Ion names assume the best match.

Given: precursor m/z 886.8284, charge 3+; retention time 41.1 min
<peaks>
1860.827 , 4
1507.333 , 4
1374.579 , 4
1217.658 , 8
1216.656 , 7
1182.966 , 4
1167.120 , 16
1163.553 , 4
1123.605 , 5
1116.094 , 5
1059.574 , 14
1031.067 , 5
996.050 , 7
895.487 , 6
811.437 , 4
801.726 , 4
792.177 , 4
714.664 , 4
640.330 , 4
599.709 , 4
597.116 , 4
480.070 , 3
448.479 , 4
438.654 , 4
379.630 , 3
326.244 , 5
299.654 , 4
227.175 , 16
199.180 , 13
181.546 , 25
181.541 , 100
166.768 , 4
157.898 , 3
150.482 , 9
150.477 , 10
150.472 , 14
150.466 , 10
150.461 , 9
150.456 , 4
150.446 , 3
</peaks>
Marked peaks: 895.487 (y15^2); 1031.067 (y18^2); 1059.574 (y19^2); 1123.605 (y20^2); 1167.120 (y21^2); 1216.656 (y22^2); 811.437 (y22^3); 227.175 (b2); 326.244 (b3); 199.180 (a2)
Best candidate: LLVSQGASIYIENKEEKTPLQVAK
ID confidence: high
Alternatives: -
Modified residues: none; Formula: C119H200N30O38; Mass error: -0.2 ppm; Bond coverage: 6 of 23; Observed mass: 2657.463 Da; Order not fixed by the main ion series: A7-I9, Y10-K24

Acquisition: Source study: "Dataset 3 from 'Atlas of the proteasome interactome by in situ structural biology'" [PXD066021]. Source species: Homo sapiens. Proteasomes in HCT116 cells with a biotin-tagged RPN11 subunit were crosslinked in situ with SDA and UV light. Crosslinked proteasomes were pulled down and analysed by crosslinking mass spectrometry to map interactions. Crosslinked peptides were enriched by size-exclusion and strong cation exchange fractionation. The peptides result from digestion with trypsin. Instrument of acquisition: Orbitrap Eclipse.